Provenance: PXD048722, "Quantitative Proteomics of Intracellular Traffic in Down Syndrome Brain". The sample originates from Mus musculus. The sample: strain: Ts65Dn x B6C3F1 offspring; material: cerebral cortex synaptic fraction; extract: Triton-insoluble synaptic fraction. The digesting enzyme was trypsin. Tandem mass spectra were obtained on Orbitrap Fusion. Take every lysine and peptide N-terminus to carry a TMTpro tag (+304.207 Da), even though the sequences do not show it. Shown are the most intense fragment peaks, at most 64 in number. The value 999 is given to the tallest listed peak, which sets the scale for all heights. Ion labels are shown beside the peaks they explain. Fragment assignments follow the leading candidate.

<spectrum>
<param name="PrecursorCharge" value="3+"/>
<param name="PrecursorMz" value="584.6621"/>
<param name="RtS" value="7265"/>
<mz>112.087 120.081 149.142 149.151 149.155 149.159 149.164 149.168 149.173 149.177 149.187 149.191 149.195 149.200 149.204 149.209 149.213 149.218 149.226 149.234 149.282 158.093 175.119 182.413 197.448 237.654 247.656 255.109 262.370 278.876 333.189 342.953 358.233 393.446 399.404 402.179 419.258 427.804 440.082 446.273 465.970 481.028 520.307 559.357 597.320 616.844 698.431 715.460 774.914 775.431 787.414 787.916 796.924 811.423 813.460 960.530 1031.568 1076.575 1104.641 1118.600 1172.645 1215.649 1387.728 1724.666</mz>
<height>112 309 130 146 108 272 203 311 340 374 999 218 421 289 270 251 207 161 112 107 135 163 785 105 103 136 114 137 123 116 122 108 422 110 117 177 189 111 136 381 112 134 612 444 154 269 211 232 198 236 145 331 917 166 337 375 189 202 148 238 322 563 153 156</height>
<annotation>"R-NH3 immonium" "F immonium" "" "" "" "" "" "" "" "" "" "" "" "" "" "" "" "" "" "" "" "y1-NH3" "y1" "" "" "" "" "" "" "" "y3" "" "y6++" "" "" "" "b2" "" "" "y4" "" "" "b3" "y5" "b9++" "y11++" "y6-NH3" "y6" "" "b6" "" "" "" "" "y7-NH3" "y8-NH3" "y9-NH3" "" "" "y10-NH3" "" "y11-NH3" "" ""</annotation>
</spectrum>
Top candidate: GGTPSAFDRILASR
Probability: 99%
Mods: only the fixed ones
Calculated monoisotopic mass: 1750.9651 Da
Mass error: -0.3 ppm
Share of listed intensity explained: 40%
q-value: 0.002
From protein: ATP-dependent 6-phosphofructokinase, platelet type (Pfkp, Q9WUA3)
Position in protein: 310-323
Taxon: Mus musculus
Precursor neutral mass: 1750.964 Da